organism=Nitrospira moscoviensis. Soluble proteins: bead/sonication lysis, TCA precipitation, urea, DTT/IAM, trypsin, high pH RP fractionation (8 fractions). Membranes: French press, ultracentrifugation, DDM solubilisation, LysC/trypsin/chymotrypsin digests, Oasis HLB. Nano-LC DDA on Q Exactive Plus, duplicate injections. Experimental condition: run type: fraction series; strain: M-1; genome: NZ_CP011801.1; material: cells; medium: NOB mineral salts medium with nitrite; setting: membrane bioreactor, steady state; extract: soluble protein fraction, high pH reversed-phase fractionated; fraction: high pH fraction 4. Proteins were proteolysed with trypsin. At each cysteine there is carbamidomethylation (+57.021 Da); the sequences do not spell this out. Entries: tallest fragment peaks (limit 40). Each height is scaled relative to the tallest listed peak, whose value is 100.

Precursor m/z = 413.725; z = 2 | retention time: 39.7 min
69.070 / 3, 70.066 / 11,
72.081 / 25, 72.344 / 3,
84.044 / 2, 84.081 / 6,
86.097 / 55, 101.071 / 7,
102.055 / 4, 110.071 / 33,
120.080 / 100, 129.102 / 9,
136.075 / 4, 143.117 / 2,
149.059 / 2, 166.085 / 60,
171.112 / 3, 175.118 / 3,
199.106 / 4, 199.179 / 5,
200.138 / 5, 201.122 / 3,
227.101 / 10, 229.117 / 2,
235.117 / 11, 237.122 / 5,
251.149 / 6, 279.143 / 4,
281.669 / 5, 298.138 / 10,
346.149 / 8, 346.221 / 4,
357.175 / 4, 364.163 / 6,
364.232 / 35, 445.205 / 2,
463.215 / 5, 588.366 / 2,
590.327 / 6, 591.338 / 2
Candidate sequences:
1. IIHPEAF (prob. 70%)
2. none of these (prob. 30%)
Neutral mass: 825.435 Da
Peak annotations:
69.070 / 3 [?], 70.066 / 11 [imm(P)],
72.081 / 25 [?], 72.344 / 3 [?],
84.044 / 2 [imm(E-H2O)], 84.081 / 6 [?],
86.097 / 55 [imm(L/I)], 101.071 / 7 [?],
102.055 / 4 [imm(E)], 110.071 / 33 [imm(H)],
120.080 / 100 [imm(F)], 129.102 / 9 [?],
136.075 / 4 [?], 143.117 / 2 [?],
149.059 / 2 [?], 166.085 / 60 [y1],
171.112 / 3 [?], 175.118 / 3 [?],
199.106 / 4 [int. PE-CO], 199.179 / 5 [a2],
200.138 / 5 [?], 201.122 / 3 [?],
227.101 / 10 [int. PE], 229.117 / 2 [?],
235.117 / 11 [int. HP], 237.122 / 5 [y2],
251.149 / 6 [int. IH], 279.143 / 4 [?],
281.669 / 5 [?], 298.138 / 10 [int. PEA],
346.149 / 8 [?], 346.221 / 4 [b3-H2O],
357.175 / 4 [?], 364.163 / 6 [?],
364.232 / 35 [b3], 445.205 / 2 [y4-H2O],
463.215 / 5 [y4], 588.366 / 2 [?],
590.327 / 6 [b5], 591.338 / 2 [?]